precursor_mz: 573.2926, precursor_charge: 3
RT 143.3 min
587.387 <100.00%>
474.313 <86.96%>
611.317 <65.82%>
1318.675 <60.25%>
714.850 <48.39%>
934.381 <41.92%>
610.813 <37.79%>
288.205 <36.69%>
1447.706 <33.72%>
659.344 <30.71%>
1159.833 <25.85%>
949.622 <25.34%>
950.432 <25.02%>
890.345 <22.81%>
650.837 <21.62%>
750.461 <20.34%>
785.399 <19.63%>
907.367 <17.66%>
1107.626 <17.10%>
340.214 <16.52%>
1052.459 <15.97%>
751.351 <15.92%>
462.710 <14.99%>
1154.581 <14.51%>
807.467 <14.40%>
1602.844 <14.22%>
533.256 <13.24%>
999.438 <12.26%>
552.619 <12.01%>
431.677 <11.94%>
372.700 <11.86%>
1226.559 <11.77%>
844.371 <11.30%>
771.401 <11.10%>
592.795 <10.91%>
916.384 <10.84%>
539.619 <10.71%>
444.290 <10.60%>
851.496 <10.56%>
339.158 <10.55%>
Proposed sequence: NLEPLFETYLSVLR, carrying an aluminium ion in place of three protons (+23.958 Da) at an undetermined site 40%; other 60%
Measured neutral mass: 1716.856 Da
Assignments:
ion	m/z
y2	288.205
y5	587.387
y6	750.461
y7	851.496
b8-H2O	950.432
b10-H2O	1226.559

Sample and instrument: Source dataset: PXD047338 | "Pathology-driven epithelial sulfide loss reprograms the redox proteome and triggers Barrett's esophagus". Organism(s): Homo sapiens. Peptides were generated by digestion with trypsin. These spectra were measured on timsTOF Pro 2.